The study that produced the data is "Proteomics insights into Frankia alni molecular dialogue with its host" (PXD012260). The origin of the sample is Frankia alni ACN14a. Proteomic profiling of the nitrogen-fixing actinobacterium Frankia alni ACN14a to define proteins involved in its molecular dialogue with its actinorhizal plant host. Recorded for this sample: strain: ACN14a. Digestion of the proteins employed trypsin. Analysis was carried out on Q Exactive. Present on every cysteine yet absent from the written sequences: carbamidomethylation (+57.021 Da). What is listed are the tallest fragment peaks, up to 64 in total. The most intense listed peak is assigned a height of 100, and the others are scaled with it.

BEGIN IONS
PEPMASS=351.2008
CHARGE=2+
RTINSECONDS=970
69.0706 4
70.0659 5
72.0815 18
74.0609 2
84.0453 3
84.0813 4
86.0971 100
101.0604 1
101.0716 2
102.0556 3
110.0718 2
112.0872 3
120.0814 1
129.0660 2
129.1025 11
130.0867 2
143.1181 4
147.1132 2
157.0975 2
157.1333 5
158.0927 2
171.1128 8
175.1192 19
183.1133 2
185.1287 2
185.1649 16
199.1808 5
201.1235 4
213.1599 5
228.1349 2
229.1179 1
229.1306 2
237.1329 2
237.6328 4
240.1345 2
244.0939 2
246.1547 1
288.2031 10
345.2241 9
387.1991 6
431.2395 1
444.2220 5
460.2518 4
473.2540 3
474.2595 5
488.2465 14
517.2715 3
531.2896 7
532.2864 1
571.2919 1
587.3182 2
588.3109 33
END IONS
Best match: IGADVAR, 99%
Formula: C29H52N10O10 | Calculated mass: 700.3868 Da | Share of listed intensity explained: 60% | Bond coverage: 6 of 6 | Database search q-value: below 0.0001 | Observed mass: 700.387 Da | Order not shown by the fragments: none
Interpreted peaks:
86.0971  imm(L/I)
588.3109  y6
175.1192  y1
72.0815  imm(V)
345.2241  y3
171.1128  b2
531.2896  y5
460.2518  y4
143.1181  a2
112.0872  imm(R-17)
101.0716  internal GA-28
158.0927  y1-17
129.0660  internal GA
244.0939  internal GAD
229.1306  y2-17
246.1547  y2